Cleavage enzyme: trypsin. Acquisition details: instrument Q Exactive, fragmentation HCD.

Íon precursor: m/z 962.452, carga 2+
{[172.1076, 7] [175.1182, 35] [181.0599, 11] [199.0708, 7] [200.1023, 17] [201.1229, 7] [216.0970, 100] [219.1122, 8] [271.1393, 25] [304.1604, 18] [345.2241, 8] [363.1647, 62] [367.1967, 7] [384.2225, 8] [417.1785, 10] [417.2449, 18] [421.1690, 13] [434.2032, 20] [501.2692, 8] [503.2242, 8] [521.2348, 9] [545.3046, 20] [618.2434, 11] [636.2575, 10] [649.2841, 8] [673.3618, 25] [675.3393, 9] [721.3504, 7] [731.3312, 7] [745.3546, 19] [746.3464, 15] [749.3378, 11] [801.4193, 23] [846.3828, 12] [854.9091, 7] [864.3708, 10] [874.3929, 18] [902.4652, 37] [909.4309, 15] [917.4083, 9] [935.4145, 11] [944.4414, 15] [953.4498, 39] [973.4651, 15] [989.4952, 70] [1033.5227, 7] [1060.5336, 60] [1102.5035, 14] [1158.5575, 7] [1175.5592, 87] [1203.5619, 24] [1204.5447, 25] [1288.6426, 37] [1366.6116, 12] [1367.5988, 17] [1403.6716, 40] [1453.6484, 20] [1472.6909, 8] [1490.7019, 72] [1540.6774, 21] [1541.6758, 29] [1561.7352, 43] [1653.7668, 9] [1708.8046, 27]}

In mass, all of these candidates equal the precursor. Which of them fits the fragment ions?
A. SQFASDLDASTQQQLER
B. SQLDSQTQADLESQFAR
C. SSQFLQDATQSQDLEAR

Answer: A (SQFASDLDASTQQQLER).

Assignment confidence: very high
Fragment matches: 175.12 y1, 199.07 b2-NH3, 216.10 b2, 219.11 internal-FA, 304.16 y2, 363.16 b3, 417.18 b4-NH3, 417.24 y3, 421.17 internal-FASD, 434.20 b4, 503.22 b5-H2O, 521.23 b5, 545.30 y4, 618.24 b6-H2O, 636.26 b6, 673.36 y5, 721.35 a7, 731.33 b7-H2O, 749.34 b7, 801.42 y6, 854.91 y15 2+, 864.37 b8, 902.47 y7, 935.41 b9, 953.45 precursor-H2O 2+, 989.50 y8, 1060.53 y9, 1175.56 y10, 1288.64 y11, 1403.67 y12, 1472.69 y13-H2O, 1490.70 y13, 1561.74 y14, 1708.80 y15